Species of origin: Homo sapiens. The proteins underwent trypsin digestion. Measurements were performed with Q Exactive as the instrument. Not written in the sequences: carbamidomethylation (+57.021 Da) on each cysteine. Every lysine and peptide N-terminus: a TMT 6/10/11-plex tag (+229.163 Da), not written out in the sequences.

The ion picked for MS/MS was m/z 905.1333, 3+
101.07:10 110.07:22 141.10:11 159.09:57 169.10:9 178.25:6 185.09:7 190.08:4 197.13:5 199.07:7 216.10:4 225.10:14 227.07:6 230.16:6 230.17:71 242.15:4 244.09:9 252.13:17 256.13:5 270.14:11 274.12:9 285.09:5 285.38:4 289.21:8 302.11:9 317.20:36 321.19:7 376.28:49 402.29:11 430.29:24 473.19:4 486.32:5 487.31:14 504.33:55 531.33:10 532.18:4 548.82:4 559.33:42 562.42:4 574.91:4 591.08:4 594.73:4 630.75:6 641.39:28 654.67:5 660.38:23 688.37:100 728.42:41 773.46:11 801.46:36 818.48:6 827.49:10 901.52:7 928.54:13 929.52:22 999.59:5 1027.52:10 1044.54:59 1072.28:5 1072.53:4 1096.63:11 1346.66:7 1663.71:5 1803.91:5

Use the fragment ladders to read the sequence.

A neutral mass of 2712.378 Da follows from the precursor at m/z 905.1333 with charge 3+.

In the y series, reading runs from the C-terminus and begins at water plus a proton (19.018):
y1 376.28: +357.26 = K(+229.16)
y2 504.33: +128.05 = Q
y3 641.39: +137.06 = H
y4 728.42: +87.03 = S
y5 827.49: +99.07 = V
y6 928.54: +101.05 = T
y7 999.59: +71.05 = A
y8 1096.63: +97.04 = P
Last y -> MH+ (whole peptide): 1616.76 = a gap (residues unknown)

Stepping through the b ions from the N-terminus, beginning from a proton (1.007):
b1 317.20: +316.19 = S with the terminal +229.16
b2 430.29: +113.09 = L/I
b3 559.33: +129.04 = E
b4 688.37: +129.04 = E
b5 801.46: +113.09 = L/I
b6 929.52: +128.06 = Q
b7 1044.54: +115.02 = D

Given the precursor mass, the b ion at 1044.54 and the y ion at 1096.63 break bonds that are 573.22 apart: a gap (residues unknown)

Partial sequence: SLEELQD[573.22]PATVSHQK. Leu and Ile weigh the same, so both are written L.

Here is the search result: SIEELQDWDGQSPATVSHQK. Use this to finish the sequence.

- WDGQS: calculated 573.218, observed 573.22
Its calculated mass is 2712.376 Da, and the precursor gives 2712.378.

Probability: 0.99
Ions assigned: 101.07 -> imm Q, 110.07 -> imm H, 141.10 -> internal PA-CO, 159.09 -> imm W, 169.10 -> internal PA, 185.09 -> internal SP, 216.10 -> internal QS, 225.10 -> internal SH, 230.17 -> cleaved tag, 242.15 -> internal LQ, 244.09 -> internal QD, 252.13 -> internal PAT-H2O, 256.13 -> internal SPA, 270.14 -> internal PAT, 274.12 -> internal DW-CO, 289.21 -> a1+, 302.11 -> internal DW, 317.20 -> b1+, 376.28 -> y1+, 402.29 -> a2+, 430.29 -> b2+, 486.32 -> y2-H2O+, 487.31 -> y2-NH3+, 504.33 -> y2+, 531.33 -> a3+, 548.82 -> y8++, 559.33 -> b3+, 641.39 -> y3+, 660.38 -> a4+, 688.37 -> b4+, 728.42 -> y4+, 773.46 -> a5+, 801.46 -> b5+, 827.49 -> y5+, 901.52 -> a6+, 928.54 -> y6+, 929.52 -> b6+, 999.59 -> y7+, 1027.52 -> b7-NH3+, 1044.54 -> b7+, 1096.63 -> y8+